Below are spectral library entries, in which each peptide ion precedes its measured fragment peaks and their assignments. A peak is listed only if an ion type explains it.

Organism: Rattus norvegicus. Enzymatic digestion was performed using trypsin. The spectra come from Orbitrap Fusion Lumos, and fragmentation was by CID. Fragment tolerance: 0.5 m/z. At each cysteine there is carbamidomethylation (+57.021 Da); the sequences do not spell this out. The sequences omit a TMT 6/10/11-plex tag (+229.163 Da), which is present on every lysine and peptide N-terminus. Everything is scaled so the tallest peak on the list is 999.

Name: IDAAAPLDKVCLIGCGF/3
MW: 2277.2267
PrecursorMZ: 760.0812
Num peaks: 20
383.12 36 y(3)+
422.19 57 y(4)-H2O+
440.11 237 y(4)+
441.16 33 y(4)+ M+1
553.24 89 y(5)+
554.22 19 y(5)+ M+1
666.35 54 y(6)+
667.33 23 y(6)+ M+1
671.39 57 b(5)+
677.65 110 b(9)++
726.92 136 b(10)++
804.62 109 y(12)++
807.17 188 b(11)++
826.39 98 y(7)+
827.39 23 y(7)+ M+1
863.77 388 b(12)++
920.05 999 b(13)++
925.49 43 y(8)+
948.84 185 b(14)++
1028.92 94 b(15)++
Confidence in the match: 99%

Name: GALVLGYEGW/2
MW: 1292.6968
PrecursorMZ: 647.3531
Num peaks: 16
205.10 71 y(1)+
262.18 140 y(2)+
373.18 100 y(3)-H2O+
391.15 122 y(3)+
471.47 65 b(3)+
554.26 70 y(4)+
570.41 326 b(4)+
571.34 142 b(4)+ M+1
611.30 206 y(5)+
638.75 999 precursor-H2O++
683.45 240 b(5)+
724.35 197 y(6)+
740.53 126 b(6)+
903.56 245 b(7)+
1032.62 209 b(8)+
1089.74 136 b(9)+
Confidence in the match: 99%